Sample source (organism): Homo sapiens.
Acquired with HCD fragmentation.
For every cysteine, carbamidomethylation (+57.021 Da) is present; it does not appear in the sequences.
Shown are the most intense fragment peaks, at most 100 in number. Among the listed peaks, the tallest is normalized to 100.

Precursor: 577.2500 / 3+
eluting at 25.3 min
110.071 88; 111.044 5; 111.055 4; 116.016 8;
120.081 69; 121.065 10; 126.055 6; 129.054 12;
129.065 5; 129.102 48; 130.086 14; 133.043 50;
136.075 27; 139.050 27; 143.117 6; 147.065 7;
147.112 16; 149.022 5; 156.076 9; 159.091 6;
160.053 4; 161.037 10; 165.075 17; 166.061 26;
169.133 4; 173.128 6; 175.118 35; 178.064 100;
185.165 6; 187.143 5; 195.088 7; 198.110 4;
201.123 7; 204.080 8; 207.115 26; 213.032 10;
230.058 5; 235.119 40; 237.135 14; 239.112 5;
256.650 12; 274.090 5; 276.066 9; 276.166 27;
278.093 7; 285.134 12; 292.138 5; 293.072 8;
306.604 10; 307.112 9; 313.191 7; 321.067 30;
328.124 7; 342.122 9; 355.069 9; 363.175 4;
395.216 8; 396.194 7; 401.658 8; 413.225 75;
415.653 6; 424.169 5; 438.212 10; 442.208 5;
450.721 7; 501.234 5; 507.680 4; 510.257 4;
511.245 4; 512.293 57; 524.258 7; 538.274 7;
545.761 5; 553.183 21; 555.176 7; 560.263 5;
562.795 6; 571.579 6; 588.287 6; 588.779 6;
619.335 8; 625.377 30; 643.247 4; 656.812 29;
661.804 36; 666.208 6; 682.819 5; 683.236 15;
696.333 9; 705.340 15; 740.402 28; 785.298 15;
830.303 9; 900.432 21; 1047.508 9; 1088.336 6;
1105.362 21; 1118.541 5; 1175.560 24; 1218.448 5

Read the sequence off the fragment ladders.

The neutral mass of the precursor (m/z 577.2500, 3+) is 1728.728 Da.

The y ladder begins at 19.018 (water plus a proton) and is read from the C-terminus:
y1 175.118: +156.100 = R
y2 276.166: +101.048 = T
y3 413.225: +137.059 = H
y4 512.293: +99.068 = V
y5 625.377: +113.084 = L/I
y6 740.402: +115.025 = D
y7 900.432: +160.030 = C(+57.02)
y8 1047.508: +147.076 = F
y9 1118.541: +71.033 = A
y10 1175.560: +57.019 = G
Remaining mass between the last y ion and MH+: 554.18 = an unresolved gap

In the b series, reading runs from the N-terminus and begins at a proton (1.007):
b2 321.067: +320.060 = possibly C(+57.02) + C(+57.02)
b4 555.176: +234.109 = a gap that fits A + Y, or F + S, or H + P (order open)
b(n) 683.236: +128.060 = a gap that fits Q, or A + G (order open)
b(n) 830.303: +147.067 = F
b(n) 1105.362: +275.059 = a gap that fits C(+57.02) + D (order open)
b(n) 1218.448: +113.086 = L/I

So far the sequence reads <320.060><234.109>GAFCDLVHTR, with masses in place of the unread parts. Read L as L or I.

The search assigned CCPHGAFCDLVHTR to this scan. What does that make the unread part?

320.060 = C(cam)C(cam) (calculated 320.061)
234.109 = PH (calculated 234.112)
Peptide mass: 1728.728 Da (calculated).

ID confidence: 0.99
Annotated peaks:
y1	175.118
y2	276.166
y3	413.225
y3^2+	207.115
y4	512.293
y4^2+	256.650
y5	625.377
y5^2+	313.191
y6	740.402
y7	900.432
y7^2+	450.721
y8	1047.508
y8^2+	524.258
y9	1118.541
y10	1175.560
y10^2+	588.287
y11^2+	656.812
y11^3+	438.212
y12^2+	705.340
b2	321.067
b4	555.176
b4^2+	278.093
b5^2+	306.604
b6	683.236
b6^2+	342.122
b7	830.303
b7^2+	415.653
b9	1105.362
b9^2+	553.183
b10	1218.448
y3-H2O	395.216
y3-NH3	396.194
y3-H2O^2+	198.110
y7-NH3^2+	442.208
y12-H2O^2+	696.333
a1	133.043
a2	293.072
GA internal	129.065
HG internal	195.088
PH internal	235.119
VH internal	237.135
HT internal	239.112
CD internal	276.066
PHG internal	292.138
PHGA internal	363.175
immonium H	110.071
immonium F	120.081